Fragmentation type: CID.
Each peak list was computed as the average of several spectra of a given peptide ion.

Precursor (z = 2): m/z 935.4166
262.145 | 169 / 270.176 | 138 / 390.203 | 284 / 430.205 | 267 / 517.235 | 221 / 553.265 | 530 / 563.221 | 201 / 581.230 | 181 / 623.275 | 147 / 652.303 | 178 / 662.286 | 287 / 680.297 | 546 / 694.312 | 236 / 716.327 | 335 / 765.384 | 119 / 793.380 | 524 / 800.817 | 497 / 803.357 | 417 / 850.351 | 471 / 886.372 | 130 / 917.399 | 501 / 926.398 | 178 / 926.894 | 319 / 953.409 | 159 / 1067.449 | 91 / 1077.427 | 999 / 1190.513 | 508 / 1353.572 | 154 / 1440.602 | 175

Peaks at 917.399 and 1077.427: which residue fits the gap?
Taking the difference yields 160.028, in agreement with cysteine (C) with carbamidomethylation, residue mass 160.031.

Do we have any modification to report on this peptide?
Yes, the peptide has carbamidomethylation on C4 and carbamidomethylation on C8.

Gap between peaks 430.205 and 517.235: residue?
Difference 87.030, in line with serine (S) (residue mass 87.032).

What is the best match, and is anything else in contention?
{"VAVC(cam)SYIC(cam)NSYYQSR": "firm"}

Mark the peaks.
262.145 (y2 +SR) | 390.203 (y3 +Q) | 553.265 (y4 +Y) | 716.327 (y5 +Y) | 803.357 (y6 +S) | 917.399 (y7 +N) | 1077.427 (y8 +C(cam)) | 1190.513 (y9 +I) | 1353.572 (y10 +Y) | 1440.602 (y11 +S) | 800.817 (y12 2+ +C(cam)) | 850.351 (y13 2+ +V) | 270.176 (b3 +VAV) | 430.205 (b4 +C(cam)) | 517.235 (b5 +S) | 680.297 (b6 +Y) | 793.380 (b7 +I) | 953.409 (b8 +C(cam)) | 1067.449 (b9 +N) | 662.286 (b6-H2O) | 652.303 (a6) | 765.384 (a7) | 926.398 (parent-H2O 2+) | 926.894 (parent-NH3 2+)

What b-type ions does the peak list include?
b3, b4, b5, b6, b7, b8 and b9.

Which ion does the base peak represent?
For m/z 1077.427, the assignment is y8: the last 8 residues (CNSYYQSR), charge 1+.

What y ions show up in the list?
y2, y3, y4, y5, y6, y7, y8, y9, y10, y11, y12 and y13.